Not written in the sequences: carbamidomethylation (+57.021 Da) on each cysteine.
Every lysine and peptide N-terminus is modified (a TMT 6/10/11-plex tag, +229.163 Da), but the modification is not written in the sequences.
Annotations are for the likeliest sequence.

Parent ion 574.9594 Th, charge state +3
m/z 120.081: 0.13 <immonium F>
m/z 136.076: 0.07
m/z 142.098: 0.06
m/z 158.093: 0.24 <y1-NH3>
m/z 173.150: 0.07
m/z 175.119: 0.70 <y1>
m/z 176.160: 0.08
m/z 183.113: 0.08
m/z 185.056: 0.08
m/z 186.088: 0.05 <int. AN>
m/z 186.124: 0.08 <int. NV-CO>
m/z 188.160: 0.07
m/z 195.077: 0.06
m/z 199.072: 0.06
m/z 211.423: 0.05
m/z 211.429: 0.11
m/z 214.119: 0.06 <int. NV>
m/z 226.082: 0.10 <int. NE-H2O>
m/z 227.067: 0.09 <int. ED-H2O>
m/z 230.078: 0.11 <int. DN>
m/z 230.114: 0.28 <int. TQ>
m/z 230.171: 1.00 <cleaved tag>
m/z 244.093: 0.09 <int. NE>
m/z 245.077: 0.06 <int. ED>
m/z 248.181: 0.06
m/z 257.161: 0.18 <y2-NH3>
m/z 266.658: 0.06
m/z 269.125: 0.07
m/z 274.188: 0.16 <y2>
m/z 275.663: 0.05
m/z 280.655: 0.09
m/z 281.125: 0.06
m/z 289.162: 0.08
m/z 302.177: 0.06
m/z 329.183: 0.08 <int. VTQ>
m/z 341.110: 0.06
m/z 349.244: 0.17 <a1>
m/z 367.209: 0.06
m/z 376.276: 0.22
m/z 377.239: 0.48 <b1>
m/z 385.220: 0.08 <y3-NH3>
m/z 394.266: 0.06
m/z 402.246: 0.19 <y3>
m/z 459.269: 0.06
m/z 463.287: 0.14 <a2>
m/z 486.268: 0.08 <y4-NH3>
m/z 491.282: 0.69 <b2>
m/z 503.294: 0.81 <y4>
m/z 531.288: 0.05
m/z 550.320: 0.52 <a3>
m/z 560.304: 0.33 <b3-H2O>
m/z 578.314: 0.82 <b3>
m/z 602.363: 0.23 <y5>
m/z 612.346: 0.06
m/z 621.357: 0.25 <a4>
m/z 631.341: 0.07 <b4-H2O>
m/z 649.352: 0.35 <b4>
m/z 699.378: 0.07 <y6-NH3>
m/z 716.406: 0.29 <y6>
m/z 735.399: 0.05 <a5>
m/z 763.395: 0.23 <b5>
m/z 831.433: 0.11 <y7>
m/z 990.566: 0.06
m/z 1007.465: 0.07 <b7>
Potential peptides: {"FNSANEDNVTQVR": 0.99}
Modified residues: only the fixed ones
Formula: C69[13C]4H116N21[15N]O26
Intensity explained: 83%
From protein: Catalase (Cat, P24270)
Taxon: Mus musculus
Observed mass: 1721.856 Da

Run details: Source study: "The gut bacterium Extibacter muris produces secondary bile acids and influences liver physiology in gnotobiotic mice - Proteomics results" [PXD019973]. Sample organism: Mus musculus. Digestion of the proteins employed trypsin. These spectra were measured on Q Exactive HF.